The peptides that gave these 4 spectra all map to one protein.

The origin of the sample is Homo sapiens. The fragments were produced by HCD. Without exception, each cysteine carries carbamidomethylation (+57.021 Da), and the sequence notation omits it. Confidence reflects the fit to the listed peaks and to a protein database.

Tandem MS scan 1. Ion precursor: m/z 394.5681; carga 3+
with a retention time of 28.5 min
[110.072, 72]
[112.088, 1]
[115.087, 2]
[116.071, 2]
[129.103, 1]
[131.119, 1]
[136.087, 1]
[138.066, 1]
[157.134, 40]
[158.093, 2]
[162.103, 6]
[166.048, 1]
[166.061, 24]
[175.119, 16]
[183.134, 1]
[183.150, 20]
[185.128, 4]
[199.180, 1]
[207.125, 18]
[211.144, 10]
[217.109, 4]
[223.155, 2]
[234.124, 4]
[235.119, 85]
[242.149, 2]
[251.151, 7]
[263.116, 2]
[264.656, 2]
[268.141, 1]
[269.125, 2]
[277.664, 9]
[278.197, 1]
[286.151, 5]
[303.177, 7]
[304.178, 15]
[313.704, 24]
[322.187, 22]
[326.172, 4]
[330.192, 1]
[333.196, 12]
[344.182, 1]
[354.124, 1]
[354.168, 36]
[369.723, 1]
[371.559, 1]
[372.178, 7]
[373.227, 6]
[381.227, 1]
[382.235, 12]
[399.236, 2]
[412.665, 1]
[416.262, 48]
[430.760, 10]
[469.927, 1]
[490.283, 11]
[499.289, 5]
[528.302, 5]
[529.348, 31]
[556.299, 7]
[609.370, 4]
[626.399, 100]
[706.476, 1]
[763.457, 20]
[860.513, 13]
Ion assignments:
175.119: y1 +R
303.177: y2 +Q
416.262: y3 +L
529.348: y4 +L
626.399: y5 +P
313.704: y5++
763.457: y6 +H
382.235: y6++
860.513: y7 +P
430.760: y7++
499.289: y8++ +H
333.196: y8+++
185.128: b2 +AI
322.187: b3 +H
556.299: b5 +PH
158.093: y1-NH3
286.151: y2-NH3
399.236: y3-NH3
609.370: y5-NH3
304.178: b3-H2O
157.134: a2
528.302: a5
183.150: internal PL-CO
207.125: internal HP-CO
211.144: internal PL
223.155: internal IH-CO
235.119: internal HP
242.149: internal LQ
251.151: internal IH
372.178: internal HPH
110.072: imm. H
112.088: imm. R-NH3
Top candidate: AIHPHPLLQR
Posterior probability: 99%

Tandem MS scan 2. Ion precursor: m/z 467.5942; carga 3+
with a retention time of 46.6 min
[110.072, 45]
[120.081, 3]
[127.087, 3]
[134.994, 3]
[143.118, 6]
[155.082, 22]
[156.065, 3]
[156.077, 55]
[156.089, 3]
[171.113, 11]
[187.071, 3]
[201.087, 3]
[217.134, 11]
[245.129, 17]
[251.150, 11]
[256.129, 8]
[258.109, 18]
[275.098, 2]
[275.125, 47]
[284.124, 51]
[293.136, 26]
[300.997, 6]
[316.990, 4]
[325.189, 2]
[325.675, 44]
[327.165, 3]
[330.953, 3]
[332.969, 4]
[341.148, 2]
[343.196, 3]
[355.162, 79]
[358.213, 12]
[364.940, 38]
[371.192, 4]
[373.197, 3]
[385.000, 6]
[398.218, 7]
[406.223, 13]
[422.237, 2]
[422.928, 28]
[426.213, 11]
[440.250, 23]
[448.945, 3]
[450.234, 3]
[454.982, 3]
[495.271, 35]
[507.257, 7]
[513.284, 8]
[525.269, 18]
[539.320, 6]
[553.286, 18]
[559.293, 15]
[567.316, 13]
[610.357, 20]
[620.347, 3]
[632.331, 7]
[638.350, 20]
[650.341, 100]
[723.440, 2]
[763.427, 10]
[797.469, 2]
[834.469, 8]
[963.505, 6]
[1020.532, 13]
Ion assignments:
156.077: y1 +H
293.136: y2 +H
406.223: y3 +I
553.286: y4 +F
650.341: y5 +P
325.675: y5++
763.427: y6 +L
834.469: y7 +A
963.505: y8 +E
1020.532: y9 +G
559.293: y10++ +P
373.197: y10+++
171.113: b2 +LG
567.316: b6
638.350: b7 +A
275.125: y2-H2O
620.347: b7-H2O
143.118: a2
539.320: a6
610.357: a7
127.087: internal PG-CO
155.082: internal PG
187.071: internal GE
201.087: internal EA
217.134: internal PF-CO
245.129: internal PF
251.150: internal IH
258.109: internal GEA
284.124: internal PGE
325.189: internal GIPG
355.162: internal PGEA
358.213: internal LPF
371.192: internal GEAL
398.218: internal FIH
495.271: internal PFIH
110.072: imm. H
120.081: imm. F
Top candidate: LGIPGEALPFIHH
Posterior probability: 99%

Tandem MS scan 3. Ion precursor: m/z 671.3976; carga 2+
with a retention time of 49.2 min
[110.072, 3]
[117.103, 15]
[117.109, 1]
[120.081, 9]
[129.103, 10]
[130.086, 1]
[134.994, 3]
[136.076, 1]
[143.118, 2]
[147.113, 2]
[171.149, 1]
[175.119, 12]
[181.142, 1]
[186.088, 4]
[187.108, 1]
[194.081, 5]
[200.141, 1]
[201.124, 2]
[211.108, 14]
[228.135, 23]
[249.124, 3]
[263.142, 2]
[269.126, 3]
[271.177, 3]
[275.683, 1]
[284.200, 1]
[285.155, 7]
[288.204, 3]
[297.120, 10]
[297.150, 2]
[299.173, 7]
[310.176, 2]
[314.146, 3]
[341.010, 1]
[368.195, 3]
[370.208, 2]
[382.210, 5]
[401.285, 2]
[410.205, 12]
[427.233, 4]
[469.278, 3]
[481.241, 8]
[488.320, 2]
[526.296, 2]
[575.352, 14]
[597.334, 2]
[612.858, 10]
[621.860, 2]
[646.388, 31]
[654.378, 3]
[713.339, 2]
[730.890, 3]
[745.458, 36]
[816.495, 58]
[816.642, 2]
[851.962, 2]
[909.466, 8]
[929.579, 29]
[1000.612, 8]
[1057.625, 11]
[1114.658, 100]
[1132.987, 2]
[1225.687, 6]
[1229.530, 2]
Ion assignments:
175.119: y1 +R
288.204: y2 +L
401.285: y3 +L
488.320: y4 +S
575.352: y5 +S
646.388: y6 +A
745.458: y7 +V
816.495: y8 +A
929.579: y9 +L
1000.612: y10 +A
1057.625: y11 +G
1114.658: y12 +G
621.860: y13++ +Q
228.135: b2 +VQ
285.155: b3 +G
526.296: b6 +GAL
597.334: b7 +A
271.177: y2-NH3
1225.687: y13-NH3
612.858: y13-H2O++
211.108: b2-NH3
200.141: a2
186.088: internal QG
201.124: internal SL
299.173: internal GGAL
314.146: internal QGGA
Top candidate: VQGGALAVASSLLR
Posterior probability: 99%

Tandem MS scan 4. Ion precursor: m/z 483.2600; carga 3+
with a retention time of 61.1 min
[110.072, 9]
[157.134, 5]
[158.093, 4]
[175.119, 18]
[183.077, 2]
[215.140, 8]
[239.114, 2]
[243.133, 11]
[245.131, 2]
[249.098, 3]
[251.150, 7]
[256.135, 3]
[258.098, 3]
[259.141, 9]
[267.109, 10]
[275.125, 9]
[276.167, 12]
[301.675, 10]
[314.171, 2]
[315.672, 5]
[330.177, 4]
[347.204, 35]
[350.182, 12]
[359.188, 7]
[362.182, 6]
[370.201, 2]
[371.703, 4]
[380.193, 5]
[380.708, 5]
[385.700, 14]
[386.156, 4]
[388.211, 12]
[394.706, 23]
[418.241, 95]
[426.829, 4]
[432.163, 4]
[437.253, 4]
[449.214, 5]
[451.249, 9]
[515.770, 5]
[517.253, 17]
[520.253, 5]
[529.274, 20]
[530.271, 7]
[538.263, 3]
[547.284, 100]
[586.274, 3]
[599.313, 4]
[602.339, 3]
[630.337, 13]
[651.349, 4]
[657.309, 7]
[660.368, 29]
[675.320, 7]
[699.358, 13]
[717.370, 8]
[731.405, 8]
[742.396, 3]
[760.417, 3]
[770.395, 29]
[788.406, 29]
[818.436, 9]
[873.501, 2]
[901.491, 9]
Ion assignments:
175.119: y1 +R
276.167: y2 +T
347.204: y3 +A
418.241: y4 +A
547.284: y5 +E
660.368: y6 +L
731.405: y7 +A
818.436: y8 +S
599.313: y11++ +HEL
251.150: b2 +IH
388.211: b3 +H
517.253: b4 +E
630.337: b5 +L
315.672: b5++
717.370: b6 +S
359.188: b6++
788.406: b7 +A
394.706: b7++
901.491: b8 +L
451.249: b8++
515.770: b9++ +E
158.093: y1-NH3
259.141: y2-NH3
330.177: y3-NH3
529.274: y5-H2O
370.201: b3-H2O
699.358: b6-H2O
350.182: b6-H2O++
770.395: b7-H2O
385.700: b7-H2O++
602.339: a5
215.140: internal EL-CO
239.114: internal HE-CO
243.133: internal EL
249.098: internal HE-H2O
267.109: internal HE
275.125: internal HH
314.171: internal ALE
362.182: internal HEL-H2O
380.193: internal HEL
110.072: imm. H
Top candidate: IHHELSALEAATR
Posterior probability: 99%

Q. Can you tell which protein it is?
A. Oxidative stress-induced growth inhibitor 1 (OSGIN1, Q9UJX0).

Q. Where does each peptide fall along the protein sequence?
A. AIHPHPLLQR (46-55), LGIPGEALPFIHH (255-267), IHHELSALEAATR (265-277), VQGGALAVASSLLR (457-470).

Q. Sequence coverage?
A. Residue count: 47 covered of 477 total (10%).